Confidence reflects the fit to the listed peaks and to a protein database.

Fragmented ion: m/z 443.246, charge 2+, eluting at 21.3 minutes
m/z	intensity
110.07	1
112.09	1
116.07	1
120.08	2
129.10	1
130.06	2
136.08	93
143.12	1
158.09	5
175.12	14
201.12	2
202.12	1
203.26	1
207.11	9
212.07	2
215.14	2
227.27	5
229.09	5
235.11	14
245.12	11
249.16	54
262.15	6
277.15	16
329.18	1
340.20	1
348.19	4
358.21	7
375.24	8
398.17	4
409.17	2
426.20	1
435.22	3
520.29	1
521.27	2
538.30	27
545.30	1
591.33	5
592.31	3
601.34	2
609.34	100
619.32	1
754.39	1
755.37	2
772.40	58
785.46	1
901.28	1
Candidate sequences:
#1 IYAYLSR, probability 99%
PTMs: none
Calculated mass: 884.4756 Da
Cleavages seen: 6 of 6
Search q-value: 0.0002
Precursor neutral mass: 884.477 Da
Fragment ions:
y(5)	609.34
immonium Y	136.08
y(6)	772.40
a(2)	249.16
y(4)	538.30
b(2)	277.15
y(1)	175.12
internal-YA	235.11
y(2)-NH3	245.12
internal-YA-CO	207.11
y(3)	375.24
y(3)-NH3	358.21
y(2)	262.15
y(5)-H2O	591.33
y(1)-NH3	158.09
internal-YAY	398.17
b(3)	348.19
y(5)-NH3	592.31
internal-AYLS	435.22
y(4)-NH3	521.27
y(6)-NH3	755.37
internal-LS	201.12
y(6)-H2O	754.39
y(4)-H2O	520.29
immonium R-NH3	112.09

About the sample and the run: The proteins were cleaved with trypsin. Fragmentation | HCD.